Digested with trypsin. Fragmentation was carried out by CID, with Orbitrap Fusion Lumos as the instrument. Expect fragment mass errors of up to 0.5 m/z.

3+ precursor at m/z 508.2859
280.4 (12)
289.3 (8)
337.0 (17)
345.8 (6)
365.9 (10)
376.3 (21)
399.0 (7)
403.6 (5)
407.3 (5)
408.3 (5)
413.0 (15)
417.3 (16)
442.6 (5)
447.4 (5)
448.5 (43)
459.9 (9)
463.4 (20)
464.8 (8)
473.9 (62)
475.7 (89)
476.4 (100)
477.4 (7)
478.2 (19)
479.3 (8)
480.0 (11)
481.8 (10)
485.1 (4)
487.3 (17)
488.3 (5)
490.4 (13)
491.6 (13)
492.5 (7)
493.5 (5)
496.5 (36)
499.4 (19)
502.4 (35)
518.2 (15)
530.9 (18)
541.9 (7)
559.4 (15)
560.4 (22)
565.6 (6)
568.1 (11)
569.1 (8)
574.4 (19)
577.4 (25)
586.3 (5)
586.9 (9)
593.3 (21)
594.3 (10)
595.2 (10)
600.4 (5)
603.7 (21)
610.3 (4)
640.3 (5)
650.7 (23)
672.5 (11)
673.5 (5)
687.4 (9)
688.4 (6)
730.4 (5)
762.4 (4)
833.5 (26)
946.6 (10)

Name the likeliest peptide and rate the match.
LREYEAALNSK[TMT6plex] - near certain

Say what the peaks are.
{"376.3": "y1", "463.4": "y2", "577.4": "y3", "289.3": "y3^2", "345.8": "y4^2", "481.8": "y7^2", "762.4": "b6", "833.5": "b7", "946.6": "b8", "473.9": "b8^2", "530.9": "b9^2", "574.4": "b10^2", "559.4": "y3-18", "560.4": "y3-17", "672.5": "y4-18", "502.4": "p-18^3"}

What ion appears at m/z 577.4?
Ion y3 is the peak at m/z 577.4: the last 3 residues (NSK), charge 1+.